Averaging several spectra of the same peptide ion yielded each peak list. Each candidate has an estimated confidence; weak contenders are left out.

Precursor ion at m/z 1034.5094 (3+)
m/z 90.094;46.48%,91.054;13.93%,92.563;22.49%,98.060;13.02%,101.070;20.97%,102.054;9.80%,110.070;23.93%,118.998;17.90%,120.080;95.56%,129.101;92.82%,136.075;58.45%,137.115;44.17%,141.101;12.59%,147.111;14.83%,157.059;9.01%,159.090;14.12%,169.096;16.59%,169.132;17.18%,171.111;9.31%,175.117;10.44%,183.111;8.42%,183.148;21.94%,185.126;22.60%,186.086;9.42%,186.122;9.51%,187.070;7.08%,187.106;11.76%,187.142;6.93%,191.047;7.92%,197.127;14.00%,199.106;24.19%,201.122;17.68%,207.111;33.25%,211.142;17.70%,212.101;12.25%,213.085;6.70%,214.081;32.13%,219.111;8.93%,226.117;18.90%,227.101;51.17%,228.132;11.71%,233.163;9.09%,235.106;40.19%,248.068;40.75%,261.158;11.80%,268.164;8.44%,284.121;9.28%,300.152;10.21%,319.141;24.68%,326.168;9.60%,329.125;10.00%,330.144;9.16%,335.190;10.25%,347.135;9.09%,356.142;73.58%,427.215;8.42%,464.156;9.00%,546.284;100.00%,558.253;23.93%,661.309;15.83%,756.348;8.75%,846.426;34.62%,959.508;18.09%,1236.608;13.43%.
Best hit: SCGVSFLDAPEEVFATVLNYLGKDPNSTK
Confidence in the match: good
Lower-ranked matches: none
Monoisotopic mass: 3100.5063 Da | Share of listed intensity explained: 46% | Bonds covered: 10 of 28 | From protein: Putrescine-binding periplasmic protein PotF (potF, P31133) | Species: Escherichia coli | Order taken from the database: S1-C2, S5-L18, N19-Y20, G22-K23, P25-N26, S27-T28
Explained peaks: immonium E 102.054 | immonium F 120.080 | y(1)-H2O 129.101 | immonium Y 136.075 | y(1) 147.111 | b(2) 191.047 | b(3) 248.068 | internal-DAP 284.121 | internal-LDA 300.152 | a(4) 319.141 | b(4)-H2O 329.125 | y(3) 335.190 | b(4) 347.135 | internal-PEE 356.142 | y(5) 546.284 | y(6) 661.309 | y(8) 846.426 | y(9) 959.508 | y(11) 1236.608

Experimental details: Taxon: Escherichia coli. Fragmented using HCD.